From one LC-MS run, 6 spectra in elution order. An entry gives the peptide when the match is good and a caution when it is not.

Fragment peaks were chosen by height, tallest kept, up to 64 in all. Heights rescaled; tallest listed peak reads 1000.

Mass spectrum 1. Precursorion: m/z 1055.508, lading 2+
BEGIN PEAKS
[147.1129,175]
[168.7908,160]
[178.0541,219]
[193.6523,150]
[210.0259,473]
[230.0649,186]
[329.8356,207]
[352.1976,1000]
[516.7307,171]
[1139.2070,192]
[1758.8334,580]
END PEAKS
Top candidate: TLHPDVNPSPTAAEDFAEAK
Conf.: low
Labelled peaks:
BEGIN PEAKS
[147.1129,175] y1
[168.7908,160] ?
[178.0541,219] ?
[193.6523,150] ?
[210.0259,473] ?
[230.0649,186] ?
[329.8356,207] ?
[352.1976,1000] b3
[516.7307,171] ?
[1139.2070,192] ?
[1758.8334,580] y17
END PEAKS

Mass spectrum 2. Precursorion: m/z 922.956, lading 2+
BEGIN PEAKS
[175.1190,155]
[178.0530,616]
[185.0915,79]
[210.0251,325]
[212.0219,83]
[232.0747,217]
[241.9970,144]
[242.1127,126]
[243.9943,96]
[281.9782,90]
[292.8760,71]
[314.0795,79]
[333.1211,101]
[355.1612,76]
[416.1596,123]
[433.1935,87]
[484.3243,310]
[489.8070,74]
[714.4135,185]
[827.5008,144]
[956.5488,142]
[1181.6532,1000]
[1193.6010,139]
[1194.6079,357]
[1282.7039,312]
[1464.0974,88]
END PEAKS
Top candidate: AC[+57.0215]TTETPQELTEPVLR
Conf.: high
PTMs: carbamidomethylation on C2 | Theoretical neutral mass: 1843.8986 Da
Labelled peaks:
BEGIN PEAKS
[175.1190,155] y1
[178.0530,616] ?
[185.0915,79] ?
[210.0251,325] ?
[212.0219,83] ?
[232.0747,217] b2
[241.9970,144] ?
[242.1127,126] ?
[243.9943,96] ?
[281.9782,90] ?
[292.8760,71] ?
[314.0795,79] ?
[333.1211,101] b3
[355.1612,76] internal PQE
[416.1596,123] b4-H2O
[433.1935,87] internal TTET
[484.3243,310] y4
[489.8070,74] ?
[714.4135,185] y6
[827.5008,144] y7
[956.5488,142] y8
[1181.6532,1000] y10
[1193.6010,139] ?
[1194.6079,357] ?
[1282.7039,312] y11
[1464.0974,88] ?
END PEAKS

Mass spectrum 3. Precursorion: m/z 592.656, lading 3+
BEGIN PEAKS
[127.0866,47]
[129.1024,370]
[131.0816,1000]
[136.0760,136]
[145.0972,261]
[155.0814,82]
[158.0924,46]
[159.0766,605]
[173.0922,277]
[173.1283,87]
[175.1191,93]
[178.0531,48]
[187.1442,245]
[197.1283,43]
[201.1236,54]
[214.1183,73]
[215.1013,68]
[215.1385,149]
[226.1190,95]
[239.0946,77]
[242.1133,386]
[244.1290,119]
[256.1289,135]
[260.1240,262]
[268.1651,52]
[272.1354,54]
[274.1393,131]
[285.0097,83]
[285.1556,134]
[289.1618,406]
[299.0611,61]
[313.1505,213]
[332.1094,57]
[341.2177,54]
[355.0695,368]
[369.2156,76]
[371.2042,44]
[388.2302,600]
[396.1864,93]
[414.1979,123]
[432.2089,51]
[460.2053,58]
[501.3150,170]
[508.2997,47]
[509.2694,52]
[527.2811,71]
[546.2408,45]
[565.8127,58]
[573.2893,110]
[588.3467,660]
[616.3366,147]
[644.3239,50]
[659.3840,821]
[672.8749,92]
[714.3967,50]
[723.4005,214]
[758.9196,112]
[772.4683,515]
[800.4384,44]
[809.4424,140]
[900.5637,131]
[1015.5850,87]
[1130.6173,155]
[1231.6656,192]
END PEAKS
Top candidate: SATATLTDDKLASIVGGR
Conf.: high
PTMs: none | Theoretical neutral mass: 1774.9425 Da
Labelled peaks:
BEGIN PEAKS
[127.0866,47] ?
[129.1024,370] ?
[131.0816,1000] a2
[136.0760,136] ?
[145.0972,261] internal AT-CO
[155.0814,82] internal AT-H2O
[158.0924,46] y1-NH3
[159.0766,605] b2
[173.0922,277] internal AT
[173.1283,87] internal SI-CO
[175.1191,93] y1
[178.0531,48] ?
[187.1442,245] internal TL-CO
[197.1283,43] internal TL-H2O
[201.1236,54] internal SI
[214.1183,73] internal VGG
[215.1013,68] ?
[215.1385,149] internal TL
[226.1190,95] ?
[239.0946,77] ?
[242.1133,386] b3-H2O
[244.1290,119] internal DK
[256.1289,135] internal TAT-H2O
[260.1240,262] b3
[268.1651,52] ?
[272.1354,54] y3-NH3
[274.1393,131] internal TAT
[285.0097,83] ?
[285.1556,134] ?
[289.1618,406] y3
[299.0611,61] ?
[313.1505,213] b4-H2O
[332.1094,57] internal TDD
[341.2177,54] ?
[355.0695,368] ?
[369.2156,76] ?
[371.2042,44] y4-NH3
[388.2302,600] y4
[396.1864,93] ?
[414.1979,123] b5-H2O
[432.2089,51] b5
[460.2053,58] internal TDDK
[501.3150,170] y5
[508.2997,47] y10^2+
[509.2694,52] ?
[527.2811,71] b6-H2O
[546.2408,45] ?
[565.8127,58] y11^2+
[573.2893,110] ?
[588.3467,660] y6
[616.3366,147] y12^2+
[644.3239,50] ?
[659.3840,821] y7
[672.8749,92] y13^2+
[714.3967,50] y14-H2O^2+
[723.4005,214] y14^2+
[758.9196,112] y15^2+
[772.4683,515] y8
[800.4384,44] y16-H2O^2+
[809.4424,140] y16^2+
[900.5637,131] y9
[1015.5850,87] y10
[1130.6173,155] y11
[1231.6656,192] y12
END PEAKS

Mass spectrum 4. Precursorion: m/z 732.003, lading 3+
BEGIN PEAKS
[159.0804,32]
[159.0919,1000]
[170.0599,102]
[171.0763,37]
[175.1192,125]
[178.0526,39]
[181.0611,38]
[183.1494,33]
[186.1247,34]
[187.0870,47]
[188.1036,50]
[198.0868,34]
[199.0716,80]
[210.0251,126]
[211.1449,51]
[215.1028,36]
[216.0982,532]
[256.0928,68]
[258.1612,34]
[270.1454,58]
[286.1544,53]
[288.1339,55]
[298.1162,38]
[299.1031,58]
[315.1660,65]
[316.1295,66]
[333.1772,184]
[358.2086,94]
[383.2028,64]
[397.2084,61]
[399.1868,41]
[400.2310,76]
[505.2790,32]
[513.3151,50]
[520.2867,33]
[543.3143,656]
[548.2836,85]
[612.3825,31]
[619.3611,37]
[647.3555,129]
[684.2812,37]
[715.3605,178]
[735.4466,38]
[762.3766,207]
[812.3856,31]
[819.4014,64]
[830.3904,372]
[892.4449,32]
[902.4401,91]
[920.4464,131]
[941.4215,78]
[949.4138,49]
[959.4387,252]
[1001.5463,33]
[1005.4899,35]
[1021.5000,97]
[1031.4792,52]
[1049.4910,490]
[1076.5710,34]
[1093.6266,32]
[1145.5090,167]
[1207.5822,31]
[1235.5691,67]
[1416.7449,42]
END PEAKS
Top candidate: YREVVDGTEWEDGDPLGEK
Conf.: high
PTMs: none | Theoretical neutral mass: 2192.9862 Da
Labelled peaks:
BEGIN PEAKS
[159.0804,32] ?
[159.0919,1000] imm. W
[170.0599,102] ?
[171.0763,37] ?
[175.1192,125] ?
[178.0526,39] ?
[181.0611,38] ?
[183.1494,33] internal PL-CO
[186.1247,34] ?
[187.0870,47] ?
[188.1036,50] ?
[198.0868,34] ?
[199.0716,80] ?
[210.0251,126] ?
[211.1449,51] internal PL
[215.1028,36] internal VD
[216.0982,532] ?
[256.0928,68] ?
[258.1612,34] ?
[270.1454,58] ?
[286.1544,53] ?
[288.1339,55] internal EW-CO
[298.1162,38] internal EW-H2O
[299.1031,58] ?
[315.1660,65] y3-H2O
[316.1295,66] internal EW
[333.1772,184] y3
[358.2086,94] ?
[383.2028,64] ?
[397.2084,61] internal PLGE
[399.1868,41] ?
[400.2310,76] ?
[505.2790,32] ?
[513.3151,50] ?
[520.2867,33] a4
[543.3143,656] y5
[548.2836,85] b4
[612.3825,31] ?
[619.3611,37] a5
[647.3555,129] b5
[684.2812,37] ?
[715.3605,178] y7
[735.4466,38] ?
[762.3766,207] b6
[812.3856,31] y8-H2O
[819.4014,64] b7
[830.3904,372] y8
[892.4449,32] ?
[902.4401,91] b8-H2O
[920.4464,131] b8
[941.4215,78] y9-H2O
[949.4138,49] ?
[959.4387,252] y9
[1001.5463,33] ?
[1005.4899,35] ?
[1021.5000,97] a9
[1031.4792,52] b9-H2O
[1049.4910,490] b9
[1076.5710,34] ?
[1093.6266,32] ?
[1145.5090,167] y10
[1207.5822,31] a10
[1235.5691,67] b10
[1416.7449,42] ?
END PEAKS

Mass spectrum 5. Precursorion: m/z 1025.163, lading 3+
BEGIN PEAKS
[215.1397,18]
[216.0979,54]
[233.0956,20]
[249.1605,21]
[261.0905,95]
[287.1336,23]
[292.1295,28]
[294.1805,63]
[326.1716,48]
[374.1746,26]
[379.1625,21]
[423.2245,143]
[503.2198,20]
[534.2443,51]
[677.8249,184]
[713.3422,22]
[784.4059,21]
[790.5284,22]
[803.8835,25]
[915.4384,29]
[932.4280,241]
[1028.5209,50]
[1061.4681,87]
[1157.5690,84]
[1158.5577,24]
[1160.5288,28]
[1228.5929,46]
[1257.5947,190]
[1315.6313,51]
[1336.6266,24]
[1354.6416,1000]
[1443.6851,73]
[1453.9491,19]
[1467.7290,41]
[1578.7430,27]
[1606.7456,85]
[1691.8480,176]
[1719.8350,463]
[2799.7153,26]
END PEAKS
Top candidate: MELEQQRIEASQYLPPVEPTAEQAC[+57.0215]R
Conf.: high
PTMs: carbamidomethylation on C25 | Theoretical neutral mass: 3072.4645 Da
Labelled peaks:
BEGIN PEAKS
[215.1397,18] ?
[216.0979,54] internal SQ
[233.0956,20] a2
[249.1605,21] ?
[261.0905,95] b2
[287.1336,23] internal ASQ
[292.1295,28] internal QY
[294.1805,63] internal PPV
[326.1716,48] internal PVE
[374.1746,26] b3
[379.1625,21] internal SQY
[423.2245,143] internal PPVE
[503.2198,20] b4
[534.2443,51] y4
[677.8249,184] y12^2+
[713.3422,22] b12-H2O^2+
[784.4059,21] ?
[790.5284,22] ?
[803.8835,25] b13^2+
[915.4384,29] b7
[932.4280,241] y8
[1028.5209,50] b8
[1061.4681,87] y9
[1157.5690,84] b9
[1158.5577,24] ?
[1160.5288,28] y10
[1228.5929,46] b10
[1257.5947,190] y11
[1315.6313,51] b11
[1336.6266,24] y12-H2O
[1354.6416,1000] y12
[1443.6851,73] b12
[1453.9491,19] ?
[1467.7290,41] y13
[1578.7430,27] ?
[1606.7456,85] b13
[1691.8480,176] a14
[1719.8350,463] b14
[2799.7153,26] ?
END PEAKS

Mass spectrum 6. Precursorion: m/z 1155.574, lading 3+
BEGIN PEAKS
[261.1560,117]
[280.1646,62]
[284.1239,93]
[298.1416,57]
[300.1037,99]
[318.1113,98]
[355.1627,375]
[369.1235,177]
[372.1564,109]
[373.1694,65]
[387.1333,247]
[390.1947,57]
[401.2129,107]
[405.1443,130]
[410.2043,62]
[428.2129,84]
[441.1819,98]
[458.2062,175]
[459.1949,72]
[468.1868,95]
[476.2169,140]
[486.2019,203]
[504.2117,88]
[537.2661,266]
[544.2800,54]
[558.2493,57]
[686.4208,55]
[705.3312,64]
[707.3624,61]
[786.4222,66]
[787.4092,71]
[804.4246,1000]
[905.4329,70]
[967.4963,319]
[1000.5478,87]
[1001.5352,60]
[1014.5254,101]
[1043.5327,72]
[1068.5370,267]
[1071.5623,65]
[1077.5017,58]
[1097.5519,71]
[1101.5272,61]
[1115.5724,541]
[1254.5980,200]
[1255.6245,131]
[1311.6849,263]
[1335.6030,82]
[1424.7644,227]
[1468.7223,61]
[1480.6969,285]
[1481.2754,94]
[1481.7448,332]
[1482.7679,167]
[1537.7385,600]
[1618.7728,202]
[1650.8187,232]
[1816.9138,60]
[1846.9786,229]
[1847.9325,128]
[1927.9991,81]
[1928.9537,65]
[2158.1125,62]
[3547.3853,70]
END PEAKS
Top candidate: EGMSVPISIFKDQADPVIGPEWTYPGIFENK
Conf.: high
PTMs: none | Theoretical neutral mass: 3463.7010 Da
Labelled peaks:
BEGIN PEAKS
[261.1560,117] y2
[280.1646,62] ?
[284.1239,93] internal ADP
[298.1416,57] ?
[300.1037,99] b3-H2O
[318.1113,98] b3
[355.1627,375] ?
[369.1235,177] ?
[372.1564,109] ?
[373.1694,65] y3-NH3
[387.1333,247] b4-H2O
[390.1947,57] y3
[401.2129,107] ?
[405.1443,130] b4
[410.2043,62] ?
[428.2129,84] ?
[441.1819,98] ?
[458.2062,175] ?
[459.1949,72] ?
[468.1868,95] ?
[476.2169,140] a5
[486.2019,203] b5-H2O
[504.2117,88] b5
[537.2661,266] y4
[544.2800,54] internal PGIFE
[558.2493,57] ?
[686.4208,55] internal PISIFK
[705.3312,64] ?
[707.3624,61] y6
[786.4222,66] y7-H2O
[787.4092,71] y7-NH3
[804.4246,1000] y7
[905.4329,70] ?
[967.4963,319] y8
[1000.5478,87] ?
[1001.5352,60] ?
[1014.5254,101] ?
[1043.5327,72] b10-H2O
[1068.5370,267] y9
[1071.5623,65] ?
[1077.5017,58] ?
[1097.5519,71] b21-NH3^2+
[1101.5272,61] ?
[1115.5724,541] ?
[1254.5980,200] y10
[1255.6245,131] ?
[1311.6849,263] ?
[1335.6030,82] ?
[1424.7644,227] ?
[1468.7223,61] ?
[1480.6969,285] y12
[1481.2754,94] y26^2+
[1481.7448,332] ?
[1482.7679,167] ?
[1537.7385,600] y13
[1618.7728,202] b15
[1650.8187,232] y14
[1816.9138,60] ?
[1846.9786,229] ?
[1847.9325,128] ?
[1927.9991,81] b18
[1928.9537,65] ?
[2158.1125,62] ?
[3547.3853,70] ?
END PEAKS

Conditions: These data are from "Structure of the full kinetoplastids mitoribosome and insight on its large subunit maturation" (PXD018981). The study's record names Leishmania tarentolae and Trypanosoma cruzi cruzi. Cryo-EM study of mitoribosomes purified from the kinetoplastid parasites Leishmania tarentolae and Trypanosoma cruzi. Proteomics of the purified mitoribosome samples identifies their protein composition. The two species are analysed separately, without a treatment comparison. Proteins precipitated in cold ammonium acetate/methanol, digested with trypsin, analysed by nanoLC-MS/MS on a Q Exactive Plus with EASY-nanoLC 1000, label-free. The protease used was trypsin. Fragmentation | HCD.